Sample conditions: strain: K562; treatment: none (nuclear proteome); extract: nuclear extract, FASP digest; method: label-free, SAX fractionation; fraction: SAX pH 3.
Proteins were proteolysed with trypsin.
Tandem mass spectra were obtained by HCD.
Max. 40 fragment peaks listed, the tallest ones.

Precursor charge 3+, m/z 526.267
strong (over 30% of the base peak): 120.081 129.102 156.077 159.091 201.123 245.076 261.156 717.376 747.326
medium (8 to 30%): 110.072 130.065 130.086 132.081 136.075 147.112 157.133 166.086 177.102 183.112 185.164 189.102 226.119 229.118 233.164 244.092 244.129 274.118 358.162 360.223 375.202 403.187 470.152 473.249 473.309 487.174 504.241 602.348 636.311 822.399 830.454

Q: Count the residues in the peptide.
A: Residues: 13.

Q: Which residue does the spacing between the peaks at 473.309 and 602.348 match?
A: The two peaks differ by 129.039; this matches glutamate (E), residue mass 129.043.

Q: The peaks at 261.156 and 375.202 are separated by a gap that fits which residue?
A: gap=114.046; residue=asparagine (N); residue mass=114.043

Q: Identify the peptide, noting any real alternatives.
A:
#1 FLNEQDLDELVNK | almost certain

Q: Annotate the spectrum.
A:
mz,ion
120.081,Imm-F
129.102,y1-H2O
130.086,y1-NH3
147.112,y1
201.123,internal-DL-CO
229.118,internal-DL
233.164,a2
244.092,internal-NE
244.129,y2-NH3
245.076,internal-DE
261.156,b2
358.162,internal-LDE
360.223,y3
375.202,b3
473.249,y8^2+
473.309,y4
487.174,internal-NEQD
504.241,b4
602.348,y5
717.376,y6
747.326,b6
830.454,y7

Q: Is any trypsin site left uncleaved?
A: No site was missed.

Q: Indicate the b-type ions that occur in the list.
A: b2, b3, b4 and b6.

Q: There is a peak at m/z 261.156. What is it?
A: m/z 261.156 is b2: the first 2 residues (FL), charge 1+.